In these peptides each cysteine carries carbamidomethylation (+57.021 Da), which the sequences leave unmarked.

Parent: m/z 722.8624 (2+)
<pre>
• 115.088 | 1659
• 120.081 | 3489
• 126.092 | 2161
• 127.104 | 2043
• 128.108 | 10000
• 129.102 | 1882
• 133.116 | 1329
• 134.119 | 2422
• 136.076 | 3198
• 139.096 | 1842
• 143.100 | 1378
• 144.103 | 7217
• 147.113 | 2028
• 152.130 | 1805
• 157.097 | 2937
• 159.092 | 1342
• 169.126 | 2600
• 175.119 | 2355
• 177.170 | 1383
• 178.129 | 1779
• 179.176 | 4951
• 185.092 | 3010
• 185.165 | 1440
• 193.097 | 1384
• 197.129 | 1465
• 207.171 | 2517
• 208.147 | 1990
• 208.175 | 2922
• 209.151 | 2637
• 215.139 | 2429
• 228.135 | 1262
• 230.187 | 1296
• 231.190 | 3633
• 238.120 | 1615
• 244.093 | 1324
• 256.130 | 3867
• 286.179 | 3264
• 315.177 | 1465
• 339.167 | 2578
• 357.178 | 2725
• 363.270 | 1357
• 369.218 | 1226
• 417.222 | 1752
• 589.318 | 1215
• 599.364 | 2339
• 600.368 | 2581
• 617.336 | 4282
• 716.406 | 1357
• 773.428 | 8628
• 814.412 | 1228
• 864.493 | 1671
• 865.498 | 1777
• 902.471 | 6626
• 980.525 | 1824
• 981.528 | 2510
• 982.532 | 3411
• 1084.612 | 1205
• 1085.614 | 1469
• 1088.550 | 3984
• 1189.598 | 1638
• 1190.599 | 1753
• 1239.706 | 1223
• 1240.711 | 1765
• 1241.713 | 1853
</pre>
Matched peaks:
mz,ion
175.119,y1 +R
417.222,y4 +ANG
617.336,y6 +TV
716.406,y7 +V
773.428,y8 +G
902.471,y9 +E
1088.550,y10 +W
1189.598,y11 +T
185.092,b2 +SP
256.130,b3 +A
357.178,b4 +T
238.120,b3-H2O
339.167,b4-H2O
157.097,a2
228.135,a3
159.092,imm(W)
1190.599,y11 iso1
Likeliest peptide: SPATWEGVTVANGR 0.99
Modifications: none
Elemental formula: C62H97N19O21
Monoisotopic mass: 1443.7106 Da
Precursor mass error: -0.3 ppm
Intensity explained: 32%
Order not shown by the fragments: S1-P2, T9-V10, A11-G13

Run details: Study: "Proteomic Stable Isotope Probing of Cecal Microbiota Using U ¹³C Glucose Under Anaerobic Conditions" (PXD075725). Proteomic stable isotope probing was used to identify active members of mouse cecal microbiota that assimilate carbon from glucose. Cecal microbiota were incubated anaerobically in deoxygenated M9 medium with 100% U-13C glucose, and proteins were analysed by metaproteomics to measure 13C incorporation. Recorded for this sample: organism: mouse cecal microbiota; treatment: 100% U-13C glucose labelling; medium: deoxygenated M9 medium with 0.3 g/L sodium thioglycolate; setting: anaerobic incubation. For digestion, trypsin was used. Mass spectrometer: Orbitrap Fusion Lumos. Fragmentation method: HCD.